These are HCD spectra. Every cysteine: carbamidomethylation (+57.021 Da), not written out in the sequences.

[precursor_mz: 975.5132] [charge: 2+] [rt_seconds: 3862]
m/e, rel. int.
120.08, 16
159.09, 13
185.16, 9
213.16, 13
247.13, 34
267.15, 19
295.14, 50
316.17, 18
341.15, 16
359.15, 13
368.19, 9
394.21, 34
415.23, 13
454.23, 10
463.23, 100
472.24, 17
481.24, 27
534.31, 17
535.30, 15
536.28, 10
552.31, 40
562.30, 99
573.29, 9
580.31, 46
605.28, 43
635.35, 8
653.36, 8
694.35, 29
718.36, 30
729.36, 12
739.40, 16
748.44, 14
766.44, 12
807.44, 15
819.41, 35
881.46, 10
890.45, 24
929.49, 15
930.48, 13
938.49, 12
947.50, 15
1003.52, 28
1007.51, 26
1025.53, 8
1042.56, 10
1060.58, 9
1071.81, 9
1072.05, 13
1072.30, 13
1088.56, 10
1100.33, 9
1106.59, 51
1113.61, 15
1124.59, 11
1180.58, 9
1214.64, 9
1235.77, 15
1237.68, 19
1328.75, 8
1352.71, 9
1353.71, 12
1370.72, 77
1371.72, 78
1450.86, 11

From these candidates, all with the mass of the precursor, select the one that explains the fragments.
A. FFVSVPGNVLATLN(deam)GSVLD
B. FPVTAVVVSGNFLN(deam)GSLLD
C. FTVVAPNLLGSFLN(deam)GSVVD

A, which is FFVSVPGNVLATLN(deam)GSVLD. b and y ion matches: 13 for A, 1 for B and 0 for C.

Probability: 0.99
Peak annotations:
| m/z | ion |
|---|---|
| 120.08 | imm(F) |
| 185.16 | int. VL-28 |
| 213.16 | int. VL |
| 247.13 | y2 |
| 267.15 | a2 |
| 295.14 | b2 |
| 359.15 | int. N(deam)GSV |
| 368.19 | int. VPGN |
| 394.21 | b3 |
| 463.23 | b4-18 |
| 472.24 | y5-18 |
| 481.24 | b4 |
| 552.31 | a5 |
| 562.30 | b5-18 |
| 580.31 | b5 |
| 605.28 | y6 |
| 718.36 | y7 |
| 819.41 | y8 |
| 890.45 | y9 |
| 929.49 | b9-18 |
| 930.48 | b9-17 |
| 947.50 | b9 |
| 1003.52 | y10 |
| 1042.56 | b10-18 |
| 1060.58 | b10 |
| 1113.61 | b11-18 |
| 1214.64 | b12-18 |
| 1352.71 | y14-18 |
| 1353.71 | y14-18 M+1 |
| 1370.72 | y14 |
| 1371.72 | y14 M+1 |